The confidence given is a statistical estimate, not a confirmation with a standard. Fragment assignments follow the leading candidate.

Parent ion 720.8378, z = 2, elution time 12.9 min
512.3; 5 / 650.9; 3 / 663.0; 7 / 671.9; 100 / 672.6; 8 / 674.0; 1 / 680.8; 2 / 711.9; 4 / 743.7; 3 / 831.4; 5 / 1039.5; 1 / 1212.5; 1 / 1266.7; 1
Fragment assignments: 831.4 [y7]; 1266.7 [b9]; 512.3 [b3-H3PO4]; 1039.5 [b8-H3PO4]; 671.9 [prec-H3PO4²⁺]; 711.9 [prec-H2O²⁺]
Assignment: (+229.16)-RGS(+79.97)PEEATER - high, 90%
Mods: a TMT 6/10/11-plex tag on the N-terminus and phosphorylation on S3
Elemental formula: C52[13C]4H95N17[15N]O24P
Calculated mass: 1439.6609 Da
Error: +0.1 ppm
Bond coverage: 2 of 9
From protein: Voltage-dependent N-type calcium channel subunit alpha-1B (Cacna1b, O55017)
Protein's organism: Mus musculus

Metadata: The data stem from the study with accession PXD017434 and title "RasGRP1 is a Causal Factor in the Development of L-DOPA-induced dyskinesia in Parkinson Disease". Source organism: Mus musculus. Sample conditions: material: striatum; treatment: L-DOPA; extract: phosphopeptide enrichment (Fe-NTA). Digestion: trypsin. MS2 spectra: CID, acquired on Orbitrap Fusion. MS2 resolution: low (0.5 m/z tolerance).